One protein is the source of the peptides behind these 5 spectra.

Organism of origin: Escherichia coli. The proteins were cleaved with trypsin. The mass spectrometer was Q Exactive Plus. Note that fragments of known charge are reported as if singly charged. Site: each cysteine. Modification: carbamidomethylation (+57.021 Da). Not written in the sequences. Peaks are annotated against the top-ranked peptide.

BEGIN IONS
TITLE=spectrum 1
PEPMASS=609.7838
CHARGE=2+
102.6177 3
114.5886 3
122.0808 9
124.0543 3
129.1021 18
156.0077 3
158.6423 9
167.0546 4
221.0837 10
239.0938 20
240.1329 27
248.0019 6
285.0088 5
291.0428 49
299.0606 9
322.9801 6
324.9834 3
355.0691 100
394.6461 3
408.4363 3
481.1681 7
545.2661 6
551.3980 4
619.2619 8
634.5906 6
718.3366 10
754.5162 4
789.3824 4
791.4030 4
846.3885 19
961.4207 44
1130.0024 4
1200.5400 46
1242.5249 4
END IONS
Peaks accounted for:
| m/z | ion |
|---|---|
| 240.1329 | b2-H2O |
| 545.2661 | y10(2+) |
| 619.2619 | y5 |
| 718.3366 | y6 |
| 789.3824 | y7 |
| 846.3885 | y8 |
| 961.4207 | y9 |
Suggested sequence: EKDGAVEAEDR, 0.99

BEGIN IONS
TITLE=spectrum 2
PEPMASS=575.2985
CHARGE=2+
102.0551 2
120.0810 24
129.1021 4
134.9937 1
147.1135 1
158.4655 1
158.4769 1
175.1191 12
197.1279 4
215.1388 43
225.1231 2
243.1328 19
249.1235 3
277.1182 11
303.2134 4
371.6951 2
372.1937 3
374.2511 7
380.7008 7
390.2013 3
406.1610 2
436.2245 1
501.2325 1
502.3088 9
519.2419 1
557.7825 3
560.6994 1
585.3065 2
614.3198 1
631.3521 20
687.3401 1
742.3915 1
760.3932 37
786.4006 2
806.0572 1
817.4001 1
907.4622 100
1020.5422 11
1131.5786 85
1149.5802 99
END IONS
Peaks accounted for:
| m/z | ion |
|---|---|
| 102.0551 | a1 |
| 120.0810 | Imm-F |
| 175.1191 | y1 |
| 215.1388 | a2 |
| 225.1231 | b2-H2O |
| 243.1328 | b2 |
| 249.1235 | int(FE-CO) |
| 277.1182 | int(FE) |
| 303.2134 | y2 |
| 371.6951 | y6-H2O(2+) |
| 372.1937 | b3-H2O |
| 374.2511 | y3 |
| 380.7008 | y6(2+) |
| 390.2013 | b3 |
| 406.1610 | int(FEE) |
| 501.2325 | b4-H2O |
| 502.3088 | y4 |
| 519.2419 | b4 |
| 614.3198 | y5-NH3 |
| 631.3521 | y5 |
| 760.3932 | y6 |
| 907.4622 | y7 |
| 1020.5422 | y8 |
| 1149.5802 | prec |
Suggested sequence: ELFEEQAKR, 0.99

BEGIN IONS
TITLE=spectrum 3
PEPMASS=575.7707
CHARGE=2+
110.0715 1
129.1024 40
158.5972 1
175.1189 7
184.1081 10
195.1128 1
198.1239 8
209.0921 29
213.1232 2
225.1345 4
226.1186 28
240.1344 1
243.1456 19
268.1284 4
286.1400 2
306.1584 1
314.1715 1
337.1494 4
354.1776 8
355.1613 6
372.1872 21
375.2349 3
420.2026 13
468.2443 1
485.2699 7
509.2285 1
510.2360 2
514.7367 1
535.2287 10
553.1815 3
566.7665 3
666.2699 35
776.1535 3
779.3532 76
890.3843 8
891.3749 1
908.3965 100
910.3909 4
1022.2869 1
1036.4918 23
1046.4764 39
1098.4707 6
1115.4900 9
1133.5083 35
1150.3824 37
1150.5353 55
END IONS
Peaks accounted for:
| m/z | ion |
|---|---|
| 175.1189 | y1 |
| 225.1345 | b2-H2O |
| 226.1186 | b2-NH3 |
| 243.1456 | b2 |
| 306.1584 | y2 |
| 354.1776 | b3-H2O |
| 355.1613 | b3-NH3 |
| 372.1872 | b3 |
| 420.2026 | y3 |
| 468.2443 | b4-NH3 |
| 485.2699 | b4 |
| 510.2360 | y8-NH3(2+) |
| 535.2287 | y4 |
| 566.7665 | prec-H2O(2+) |
| 666.2699 | y5 |
| 779.3532 | y6 |
| 890.3843 | y7-H2O |
| 891.3749 | y7-NH3 |
| 908.3965 | y7 |
| 1036.4918 | y8 |
| 1150.5353 | prec |
Suggested sequence: NKELMDNMR, 0.99

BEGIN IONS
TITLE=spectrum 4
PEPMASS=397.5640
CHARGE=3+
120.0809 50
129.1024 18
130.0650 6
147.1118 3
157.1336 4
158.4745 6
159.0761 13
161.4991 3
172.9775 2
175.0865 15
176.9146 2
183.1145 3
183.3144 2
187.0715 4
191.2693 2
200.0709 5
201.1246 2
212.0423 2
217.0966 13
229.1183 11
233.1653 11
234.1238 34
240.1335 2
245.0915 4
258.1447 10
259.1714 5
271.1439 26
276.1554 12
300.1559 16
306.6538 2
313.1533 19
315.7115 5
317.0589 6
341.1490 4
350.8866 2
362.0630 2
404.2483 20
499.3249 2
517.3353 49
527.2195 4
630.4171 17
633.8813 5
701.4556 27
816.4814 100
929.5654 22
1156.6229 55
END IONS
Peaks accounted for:
| m/z | ion |
|---|---|
| 120.0809 | Imm-F |
| 129.1024 | y1-H2O |
| 147.1118 | y1 |
| 159.0761 | int(DA-CO) |
| 187.0715 | int(DA) |
| 201.1246 | int(ID-CO) |
| 229.1183 | int(ID) |
| 234.1238 | a2 |
| 245.0915 | b2-NH3 |
| 258.1447 | y2-H2O |
| 259.1714 | y4(2+) |
| 276.1554 | y2 |
| 300.1559 | int(IDA) |
| 315.7115 | y5(2+) |
| 404.2483 | y3 |
| 499.3249 | y4-H2O |
| 517.3353 | y4 |
| 630.4171 | y5 |
| 701.4556 | y6 |
| 816.4814 | y7 |
| 929.5654 | y8 |
Suggested sequence: NFIDAIIKEK, 0.99

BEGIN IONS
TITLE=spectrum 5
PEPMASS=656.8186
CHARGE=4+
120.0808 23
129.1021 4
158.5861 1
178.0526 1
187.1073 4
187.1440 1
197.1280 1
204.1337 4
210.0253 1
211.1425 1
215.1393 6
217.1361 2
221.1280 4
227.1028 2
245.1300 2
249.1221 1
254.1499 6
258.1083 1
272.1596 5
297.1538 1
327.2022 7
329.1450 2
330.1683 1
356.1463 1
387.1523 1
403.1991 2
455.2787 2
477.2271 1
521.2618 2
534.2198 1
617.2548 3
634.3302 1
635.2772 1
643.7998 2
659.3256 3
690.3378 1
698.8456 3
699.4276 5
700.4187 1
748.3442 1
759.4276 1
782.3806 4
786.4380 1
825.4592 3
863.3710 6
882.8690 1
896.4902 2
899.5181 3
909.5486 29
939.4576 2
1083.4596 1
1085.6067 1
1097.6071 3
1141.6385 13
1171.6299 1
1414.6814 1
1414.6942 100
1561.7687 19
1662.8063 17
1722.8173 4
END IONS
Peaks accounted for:
| m/z | ion |
|---|---|
| 120.0808 | Imm-F |
| 129.1021 | y1-H2O |
| 187.1073 | y2-NH3 |
| 187.1440 | int(TI-CO) |
| 197.1280 | int(TI-H2O) |
| 204.1337 | y2 |
| 215.1393 | int(TI) |
| 221.1280 | int(FT-CO) |
| 227.1028 | int(PE) |
| 245.1300 | int(FP) |
| 249.1221 | int(FT) |
| 258.1083 | b3 |
| 330.1683 | int(TID) |
| 356.1463 | int(PEE) |
| 387.1523 | b4 |
| 521.2618 | y13(3+) |
| 534.2198 | b5 |
| 617.2548 | b6-H2O |
| 635.2772 | b6 |
| 659.3256 | y11(2+) |
| 698.8456 | y12-H2O(2+) |
| 748.3442 | b7 |
| 759.4276 | y7 |
| 863.3710 | b8 |
| 896.4902 | y8 |
| 1414.6942 | y12 |
| 1561.7687 | y13 |
| 1662.8063 | y14 |
Suggested sequence: AGEEFTIDVTFPEEYHAENLKGK, 0.99

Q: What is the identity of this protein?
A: Trigger factor (tig, P0A851).

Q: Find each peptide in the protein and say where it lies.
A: NFIDAIIKEK (74-83), EKDGAVEAEDR (153-163), AGEEFTIDVTFPEEYHAENLKGK (207-229), ELFEEQAKR (335-343), NKELMDNMR (391-399).

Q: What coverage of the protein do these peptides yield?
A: That is 62 of 432 residues, so 14%.